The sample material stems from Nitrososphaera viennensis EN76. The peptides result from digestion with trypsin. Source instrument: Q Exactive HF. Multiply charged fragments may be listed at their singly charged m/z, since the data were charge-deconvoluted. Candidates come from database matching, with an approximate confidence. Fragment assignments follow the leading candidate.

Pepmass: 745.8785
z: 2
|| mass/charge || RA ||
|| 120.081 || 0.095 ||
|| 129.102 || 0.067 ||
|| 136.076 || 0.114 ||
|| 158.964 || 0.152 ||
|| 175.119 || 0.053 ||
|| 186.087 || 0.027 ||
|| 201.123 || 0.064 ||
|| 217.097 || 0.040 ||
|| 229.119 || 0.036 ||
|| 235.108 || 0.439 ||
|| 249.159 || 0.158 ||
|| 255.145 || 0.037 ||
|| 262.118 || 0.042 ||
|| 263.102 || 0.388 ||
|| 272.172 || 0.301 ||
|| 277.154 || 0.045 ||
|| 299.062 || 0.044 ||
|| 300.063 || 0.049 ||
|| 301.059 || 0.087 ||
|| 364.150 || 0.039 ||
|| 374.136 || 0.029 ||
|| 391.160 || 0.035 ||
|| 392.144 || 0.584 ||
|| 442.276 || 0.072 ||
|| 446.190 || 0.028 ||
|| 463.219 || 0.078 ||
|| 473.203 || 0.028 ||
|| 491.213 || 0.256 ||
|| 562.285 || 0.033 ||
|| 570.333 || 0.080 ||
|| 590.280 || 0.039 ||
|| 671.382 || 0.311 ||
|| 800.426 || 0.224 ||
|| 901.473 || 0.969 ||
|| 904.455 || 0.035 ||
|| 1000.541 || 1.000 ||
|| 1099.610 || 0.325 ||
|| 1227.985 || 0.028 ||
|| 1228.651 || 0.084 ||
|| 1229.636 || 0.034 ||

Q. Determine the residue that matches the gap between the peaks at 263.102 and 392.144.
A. The gap is 129.042, which matches glutamate (E), residue mass 129.043.

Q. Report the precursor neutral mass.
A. It comes to 1489.742 Da, via (m/z − 1.00728) × 2.

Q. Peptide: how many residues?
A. 13 residues.

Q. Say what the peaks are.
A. y1 +R at 175.119, y2 +P at 272.172, y4 +GL at 442.276, y5 +Q at 570.333, y6 +T at 671.382, y7 +E at 800.426, y8 +T at 901.473, y9 +V at 1000.541, y10 +V at 1099.610, y11 +E at 1228.651, b2 +N[Deamidated]F at 263.102, b3 +E at 392.144, b4 +V at 491.213, b5 +V at 590.280, y2-NH3 at 255.145, b3-H2O at 374.136, b4-H2O at 473.203, a2 at 235.108, a3 at 364.150, a4 at 463.219, a5 at 562.285, int(QG) at 186.087, int(VT) at 201.123, int(EV) at 229.119, immonium F at 120.081

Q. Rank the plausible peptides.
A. N[Deamidated]FEVVTETQGLPR (prob. 0.98)

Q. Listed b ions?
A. b2, b3, b4 and b5.

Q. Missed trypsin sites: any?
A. Missed sites: 0.

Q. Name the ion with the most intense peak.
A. It is y9 at m/z 1000.541: the last 9 residues (VTETQGLPR), charge 1+.